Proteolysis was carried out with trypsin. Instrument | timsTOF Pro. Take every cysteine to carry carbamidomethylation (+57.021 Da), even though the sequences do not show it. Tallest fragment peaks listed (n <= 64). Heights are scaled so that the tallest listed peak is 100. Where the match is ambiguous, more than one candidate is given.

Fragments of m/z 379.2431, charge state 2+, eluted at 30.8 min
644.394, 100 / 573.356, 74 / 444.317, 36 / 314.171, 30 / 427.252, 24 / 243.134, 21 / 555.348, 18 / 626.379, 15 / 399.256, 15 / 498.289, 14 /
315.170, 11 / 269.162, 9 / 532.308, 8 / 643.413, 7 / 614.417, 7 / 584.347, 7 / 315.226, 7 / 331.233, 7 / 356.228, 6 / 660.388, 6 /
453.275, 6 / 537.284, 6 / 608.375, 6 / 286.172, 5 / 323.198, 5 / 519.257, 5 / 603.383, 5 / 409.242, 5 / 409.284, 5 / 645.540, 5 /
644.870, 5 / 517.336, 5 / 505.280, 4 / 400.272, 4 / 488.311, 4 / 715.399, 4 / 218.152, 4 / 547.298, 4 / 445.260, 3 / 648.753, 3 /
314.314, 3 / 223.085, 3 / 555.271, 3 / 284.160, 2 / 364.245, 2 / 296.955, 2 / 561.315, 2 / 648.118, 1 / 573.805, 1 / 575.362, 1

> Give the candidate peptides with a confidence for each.
LAELLAK
Confidence: 0.98

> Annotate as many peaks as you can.
  644.394 y6
  573.356 y5
  444.317 y4
  314.171 b3
  427.252 b4
  243.134 int. EL
  555.348 y5-18
  626.379 y6-18
  399.256 a4
  331.233 y3
  286.172 a3
  409.242 b4-18
  218.152 y2